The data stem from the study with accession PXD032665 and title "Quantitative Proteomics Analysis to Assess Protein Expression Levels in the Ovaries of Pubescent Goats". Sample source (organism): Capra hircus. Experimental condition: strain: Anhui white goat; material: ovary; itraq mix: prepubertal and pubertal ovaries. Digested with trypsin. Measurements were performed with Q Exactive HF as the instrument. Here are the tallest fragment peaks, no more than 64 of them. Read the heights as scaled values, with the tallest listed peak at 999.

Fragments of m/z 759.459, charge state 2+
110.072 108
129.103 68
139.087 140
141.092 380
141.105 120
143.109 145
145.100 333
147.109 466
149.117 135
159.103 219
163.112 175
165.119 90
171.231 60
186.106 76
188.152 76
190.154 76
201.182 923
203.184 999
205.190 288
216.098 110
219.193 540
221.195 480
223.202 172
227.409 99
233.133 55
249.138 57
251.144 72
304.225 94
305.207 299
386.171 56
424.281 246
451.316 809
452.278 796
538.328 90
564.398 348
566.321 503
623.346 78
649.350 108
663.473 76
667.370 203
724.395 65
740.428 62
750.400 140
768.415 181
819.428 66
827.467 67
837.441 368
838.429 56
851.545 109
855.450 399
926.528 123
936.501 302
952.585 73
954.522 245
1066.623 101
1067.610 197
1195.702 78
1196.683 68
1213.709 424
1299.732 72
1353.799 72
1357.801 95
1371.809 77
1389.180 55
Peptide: [+304.2054]-FNTTSVIK[+304.2054], very high, 99%
Calculated monoisotopic mass: 1516.9075 Da | Backbone bonds with an ion: 7 of 7
Peak annotations:
  451.316 y1
  452.278 b1
  566.321 b2
  855.450 b5
  837.441 b5-H2O
  564.398 y2
  936.501 b6-H2O
  424.281 a1
  954.522 b6
  667.370 b3
  1067.610 b7
  768.415 b4
  750.400 b4-H2O
  851.545 y5
  649.350 b3-H2O
  1066.623 y7
  538.328 a2
  663.473 y3
  952.585 y6
  838.429 b5-NH3